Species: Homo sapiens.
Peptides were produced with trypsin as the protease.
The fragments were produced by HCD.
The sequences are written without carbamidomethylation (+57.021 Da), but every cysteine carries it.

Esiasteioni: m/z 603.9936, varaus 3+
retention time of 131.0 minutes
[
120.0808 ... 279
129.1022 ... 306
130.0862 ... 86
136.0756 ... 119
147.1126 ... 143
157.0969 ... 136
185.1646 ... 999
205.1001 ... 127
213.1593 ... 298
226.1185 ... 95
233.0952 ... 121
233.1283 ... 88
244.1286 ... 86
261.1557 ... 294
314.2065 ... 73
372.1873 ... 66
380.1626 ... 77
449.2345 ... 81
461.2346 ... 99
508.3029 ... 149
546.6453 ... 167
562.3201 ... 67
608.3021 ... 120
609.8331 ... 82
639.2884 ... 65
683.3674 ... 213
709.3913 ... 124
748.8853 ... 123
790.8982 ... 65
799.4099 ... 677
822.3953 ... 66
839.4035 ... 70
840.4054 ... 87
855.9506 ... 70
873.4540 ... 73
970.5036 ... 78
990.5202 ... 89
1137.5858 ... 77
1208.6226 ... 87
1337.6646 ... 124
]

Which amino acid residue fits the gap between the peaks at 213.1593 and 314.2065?
The observed gap, 101.0472, agrees with the residue mass of threonine (T), 101.0477.

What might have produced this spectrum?
VITMFVQRQVFAENK
Assignment confidence: 0.99
Also possible: none

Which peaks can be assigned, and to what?
147.1126 [y1], 261.1557 [y2], 461.2346 [y4], 608.3021 [y5], 609.8331 [y10 2+], 683.3674 [y11 2+], 748.8853 [y12 2+], 799.4099 [y13 2+], 855.9506 [y14 2+], 213.1593 [b2], 314.2065 [b3], 129.1022 [y1-H2O], 130.0862 [y1-NH3], 244.1286 [y2-NH3], 372.1873 [y3-H2O], 790.8982 [y13-NH3 2+], 185.1646 [a2], 205.1001 [int(TM-CO)], 233.0952 [int(TM)], 380.1626 [int(TMF)], 120.0808 [imm F]
Another precursor seems to contribute: FDRGYISPYFINTSK (3+), giving 449.2345 [y4], 562.3201 [y5], 639.2884 [b5], 709.3913 [y6], 839.4035 [b7]